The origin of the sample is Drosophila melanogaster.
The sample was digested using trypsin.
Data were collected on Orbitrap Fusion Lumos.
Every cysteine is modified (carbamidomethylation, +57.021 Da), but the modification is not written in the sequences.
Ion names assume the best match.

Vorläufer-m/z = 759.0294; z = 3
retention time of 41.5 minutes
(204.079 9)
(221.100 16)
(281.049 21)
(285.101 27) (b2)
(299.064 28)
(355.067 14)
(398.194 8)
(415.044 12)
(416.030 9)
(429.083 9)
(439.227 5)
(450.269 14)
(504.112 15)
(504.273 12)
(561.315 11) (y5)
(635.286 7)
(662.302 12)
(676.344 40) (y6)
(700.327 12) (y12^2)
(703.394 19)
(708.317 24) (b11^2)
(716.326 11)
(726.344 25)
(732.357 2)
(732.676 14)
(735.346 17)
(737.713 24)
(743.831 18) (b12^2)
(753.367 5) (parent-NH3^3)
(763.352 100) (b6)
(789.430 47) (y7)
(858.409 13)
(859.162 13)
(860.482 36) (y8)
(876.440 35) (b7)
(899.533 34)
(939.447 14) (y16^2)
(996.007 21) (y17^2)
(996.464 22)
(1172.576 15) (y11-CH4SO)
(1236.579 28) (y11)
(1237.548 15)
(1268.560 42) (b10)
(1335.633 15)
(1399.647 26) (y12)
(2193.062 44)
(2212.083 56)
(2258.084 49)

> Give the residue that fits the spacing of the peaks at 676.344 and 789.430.
The interval measures 113.086 and matches leucine or isoleucine (L/I), residue mass 113.084.

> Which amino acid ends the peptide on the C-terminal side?
K = lysine.

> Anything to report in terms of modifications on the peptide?
Yes, report oxidation on M1 and oxidation on M11.

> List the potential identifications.
M[Oxidation]HLIDHIYDNM[Oxidation]AIDEATIK
Conf.: 99%
Alternative assignments: none

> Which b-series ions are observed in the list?
b2, b6, b7, b10, b11 and b12.

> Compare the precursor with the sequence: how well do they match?
Calculated m/z: 759.0293; error: +0.1 ppm.

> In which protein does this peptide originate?
Dolichyl-diphosphooligosaccharide--protein glycosyltransferase subunit 1 (CG33303-RA, R9S0M5), residues 347 to 365 (other genes whose proteins hold it: 2).

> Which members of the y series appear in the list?
y5, y6, y7, y8, y11, y12, y16 and y17.